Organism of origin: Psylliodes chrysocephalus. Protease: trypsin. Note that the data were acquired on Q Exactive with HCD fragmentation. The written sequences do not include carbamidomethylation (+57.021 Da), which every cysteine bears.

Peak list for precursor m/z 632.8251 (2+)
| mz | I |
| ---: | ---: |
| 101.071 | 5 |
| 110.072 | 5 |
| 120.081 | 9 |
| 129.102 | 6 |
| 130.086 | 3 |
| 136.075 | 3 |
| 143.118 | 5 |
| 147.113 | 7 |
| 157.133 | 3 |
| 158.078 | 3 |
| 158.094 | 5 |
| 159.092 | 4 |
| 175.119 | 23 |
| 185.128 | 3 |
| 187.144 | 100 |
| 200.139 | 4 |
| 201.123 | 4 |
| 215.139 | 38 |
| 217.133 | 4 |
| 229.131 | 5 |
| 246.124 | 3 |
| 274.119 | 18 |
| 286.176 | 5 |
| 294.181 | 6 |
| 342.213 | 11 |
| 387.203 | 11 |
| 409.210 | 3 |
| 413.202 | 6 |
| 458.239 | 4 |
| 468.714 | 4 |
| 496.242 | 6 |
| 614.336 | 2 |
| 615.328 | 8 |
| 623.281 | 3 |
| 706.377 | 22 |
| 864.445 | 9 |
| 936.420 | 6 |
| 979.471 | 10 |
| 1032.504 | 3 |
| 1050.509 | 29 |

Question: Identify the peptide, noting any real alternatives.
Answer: TLADGTPLSDFK
Estimated probability: 99%

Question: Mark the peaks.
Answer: {"a2": 187.14, "b2": 215.14, "y10": 1050.51, "y6": 706.38, "y9": 979.47, "y8": 864.45, "Imm-F": 120.08, "y1": 147.11, "y1-H2O": 129.10, "internal PLSD": 413.20, "y2": 294.18, "y4": 496.24, "b3": 286.18, "internal LS": 201.12, "y1-NH3": 130.09, "internal LA": 185.13, "y10-H2O": 1032.50, "internal LA-CO": 157.13, "y3": 409.21}